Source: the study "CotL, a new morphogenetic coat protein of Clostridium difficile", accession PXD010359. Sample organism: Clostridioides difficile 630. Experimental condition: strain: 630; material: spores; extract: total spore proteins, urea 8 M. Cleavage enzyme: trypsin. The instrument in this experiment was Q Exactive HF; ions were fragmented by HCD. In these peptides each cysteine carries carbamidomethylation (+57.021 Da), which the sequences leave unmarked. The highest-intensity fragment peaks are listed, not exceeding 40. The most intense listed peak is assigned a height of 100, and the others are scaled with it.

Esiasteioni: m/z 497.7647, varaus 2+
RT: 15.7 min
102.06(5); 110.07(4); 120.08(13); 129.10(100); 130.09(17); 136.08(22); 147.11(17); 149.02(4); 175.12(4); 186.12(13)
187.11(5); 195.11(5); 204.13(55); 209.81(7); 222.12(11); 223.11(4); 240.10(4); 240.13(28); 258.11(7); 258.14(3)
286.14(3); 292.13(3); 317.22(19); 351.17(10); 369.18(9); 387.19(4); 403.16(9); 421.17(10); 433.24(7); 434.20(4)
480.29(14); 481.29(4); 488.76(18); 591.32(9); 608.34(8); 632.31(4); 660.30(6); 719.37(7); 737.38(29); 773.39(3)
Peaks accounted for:
129.10	y1-H2O
204.13	y2
737.38	y6
240.13	b2-H2O
136.08	imm Y
317.22	y3
488.76	parent-H2O++
130.09	y1-NH3
147.11	y1
480.29	y4
186.12	y2-H2O
421.17	int. EQY
369.18	b3-H2O
591.32	y5-NH3
608.34	y5
719.37	y6-H2O
258.11	int. EQ
433.24	y7++
660.30	b5-H2O
102.06	a1
187.11	y2-NH3
240.10	int. EQ-H2O
387.19	b3
292.13	int. QY
773.39	b6-H2O
258.14	b2
Ranked matches:
1. EKEQYIGK - 0.99
PTMs: none; Error: +1.7 ppm; Explained intensity: 83%; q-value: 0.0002; Protein match: Asparagine--tRNA ligase (asnC, Q185B5); Residues: 14-21; Residues the ladder does not order: none